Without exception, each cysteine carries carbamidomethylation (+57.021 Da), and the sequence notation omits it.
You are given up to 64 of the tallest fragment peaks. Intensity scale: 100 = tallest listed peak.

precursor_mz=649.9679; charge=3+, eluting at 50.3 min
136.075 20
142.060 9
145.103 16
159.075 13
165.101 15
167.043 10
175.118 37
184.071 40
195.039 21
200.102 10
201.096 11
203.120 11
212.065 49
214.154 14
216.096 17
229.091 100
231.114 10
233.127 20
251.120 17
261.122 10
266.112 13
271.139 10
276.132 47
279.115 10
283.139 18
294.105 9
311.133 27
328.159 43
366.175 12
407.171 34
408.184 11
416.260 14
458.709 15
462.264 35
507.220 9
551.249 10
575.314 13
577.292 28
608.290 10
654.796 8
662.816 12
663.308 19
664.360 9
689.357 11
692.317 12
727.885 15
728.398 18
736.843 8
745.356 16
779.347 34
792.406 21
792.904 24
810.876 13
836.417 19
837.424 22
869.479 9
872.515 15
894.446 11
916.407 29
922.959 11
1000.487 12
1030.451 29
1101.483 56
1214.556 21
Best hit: NNVMFQIANHSDDSTVR, probability 99%
Modifications: none
Formula: C80H126N26O29S
Calculated monoisotopic mass: 1946.8905 Da
Precursor error: -4.4 ppm
Bond coverage: 12 of 16
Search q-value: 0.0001
Protein match: Lipoprotein (NITMOv2_4015, A0A0K2GHT1)
Position in protein: 139-155
Protein's organism: Nitrospira moscoviensis
Precursor neutral mass: 1946.882 Da
Ions assigned: 175.118 y1 | 201.096 a2 | 203.120 int. VM-CO | 212.065 b2-NH3 | 229.091 b2 | 231.114 int. VM | 251.120 int. MF-CO | 276.132 int. FQ | 279.115 int. MF | 311.133 b3-NH3 | 328.159 b3 | 407.171 int. MFQ | 458.709 y8++ | 462.264 y4 | 507.220 y9-NH3++ | 551.249 y10++ | 577.292 y5 | 662.816 y12-H2O++ | 663.308 y12-NH3++ | 692.317 y6 | 736.843 y13-NH3++ | 745.356 y13++ | 779.347 y7 | 810.876 y14++ | 916.407 y8 | 1030.451 y9 | 1101.483 y10 | 1214.556 y11

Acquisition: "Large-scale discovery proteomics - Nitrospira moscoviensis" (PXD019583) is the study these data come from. The sample comes from Nitrospira moscoviensis. Recorded for this sample: run type: fraction series; strain: M-1; genome: NZ_CP011801.1; material: cells; medium: NOB mineral salts medium with nitrite; setting: membrane bioreactor, steady state; extract: soluble protein fraction, high pH reversed-phase fractionated; fraction: high pH fraction 4. Proteolysis: trypsin. Acquisition was done on Q Exactive.